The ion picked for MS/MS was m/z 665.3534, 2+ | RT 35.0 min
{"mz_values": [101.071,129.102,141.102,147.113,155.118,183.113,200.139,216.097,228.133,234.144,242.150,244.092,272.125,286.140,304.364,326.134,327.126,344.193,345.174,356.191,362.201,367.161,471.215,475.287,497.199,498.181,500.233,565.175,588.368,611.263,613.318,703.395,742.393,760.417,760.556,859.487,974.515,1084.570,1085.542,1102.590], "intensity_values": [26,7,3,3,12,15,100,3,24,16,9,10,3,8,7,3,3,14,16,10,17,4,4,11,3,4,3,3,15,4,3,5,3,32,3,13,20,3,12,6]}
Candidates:
1. NLQDVGDLIQSK - confident
Precursor error: -1.0 ppm
Intensity explained: 83%
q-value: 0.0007
Assigned peaks: {"147.113": "y_1", "234.144": "y_2", "362.201": "y_3", "475.287": "y_4", "588.368": "y_5", "703.395": "y_6", "760.417": "y_7", "859.487": "y_8", "974.515": "y_9", "228.133": "b_2", "356.191": "b_3", "471.215": "b_4", "129.102": "y_1-H2O", "344.193": "y_3-H2O", "345.174": "y_3-NH3", "1084.570": "y_10-H2O", "1085.542": "y_10-NH3", "200.139": "a_2", "216.097": "QS internal", "242.150": "LQ internal", "244.092": "QD internal", "272.125": "DVG internal", "286.140": "GDL internal", "101.071": "immonium Q"}

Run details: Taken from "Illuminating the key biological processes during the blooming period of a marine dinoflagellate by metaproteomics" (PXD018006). The biological material was derived from Prorocentrum donghaiense. Sample details: material: cells (field phytoplankton); setting: coastal sea, dinoflagellate bloom area; extract: tryptic peptides, high-pH reversed-phase fraction. Cleaved with trypsin. For these measurements the instrument was Q Exactive HF and fragmentation was done by HCD.